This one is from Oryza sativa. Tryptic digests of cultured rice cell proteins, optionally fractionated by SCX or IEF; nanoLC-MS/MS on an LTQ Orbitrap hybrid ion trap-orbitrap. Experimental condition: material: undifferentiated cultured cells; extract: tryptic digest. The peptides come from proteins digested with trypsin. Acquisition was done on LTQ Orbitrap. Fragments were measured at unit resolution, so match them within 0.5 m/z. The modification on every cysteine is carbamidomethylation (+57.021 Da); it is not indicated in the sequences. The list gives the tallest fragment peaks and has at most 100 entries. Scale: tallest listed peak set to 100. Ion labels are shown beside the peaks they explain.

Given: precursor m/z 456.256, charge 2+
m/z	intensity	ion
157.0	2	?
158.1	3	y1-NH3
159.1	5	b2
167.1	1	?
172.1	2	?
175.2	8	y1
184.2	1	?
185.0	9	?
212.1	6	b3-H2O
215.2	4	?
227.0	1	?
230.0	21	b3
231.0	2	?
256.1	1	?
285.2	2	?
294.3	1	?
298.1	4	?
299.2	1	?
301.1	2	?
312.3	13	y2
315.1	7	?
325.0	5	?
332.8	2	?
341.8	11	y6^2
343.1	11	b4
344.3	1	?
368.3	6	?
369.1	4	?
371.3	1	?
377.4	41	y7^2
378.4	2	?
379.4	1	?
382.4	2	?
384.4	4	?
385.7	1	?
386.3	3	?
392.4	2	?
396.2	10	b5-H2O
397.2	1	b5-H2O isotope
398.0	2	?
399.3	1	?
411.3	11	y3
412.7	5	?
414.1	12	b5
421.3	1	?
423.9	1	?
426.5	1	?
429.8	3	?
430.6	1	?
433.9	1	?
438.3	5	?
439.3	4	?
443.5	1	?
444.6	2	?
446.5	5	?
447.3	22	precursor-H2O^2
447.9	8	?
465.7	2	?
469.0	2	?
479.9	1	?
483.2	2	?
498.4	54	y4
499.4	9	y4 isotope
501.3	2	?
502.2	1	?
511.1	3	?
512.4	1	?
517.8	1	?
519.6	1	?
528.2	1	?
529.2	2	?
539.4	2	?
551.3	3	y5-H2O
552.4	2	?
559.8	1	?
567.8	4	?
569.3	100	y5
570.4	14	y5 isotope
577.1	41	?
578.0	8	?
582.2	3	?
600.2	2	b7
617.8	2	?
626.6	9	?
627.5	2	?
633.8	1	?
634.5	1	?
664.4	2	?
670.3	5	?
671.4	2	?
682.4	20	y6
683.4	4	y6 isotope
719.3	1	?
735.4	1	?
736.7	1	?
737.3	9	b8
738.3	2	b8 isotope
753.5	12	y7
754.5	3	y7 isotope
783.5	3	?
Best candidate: SAALASVHR (confidence 0.99)
Mods: none | Calculated mass: 910.4985 Da | Cleavages seen: 7 of 8 | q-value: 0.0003 | Observed mass: 910.497 Da | Order not shown by the fragments: S1-A2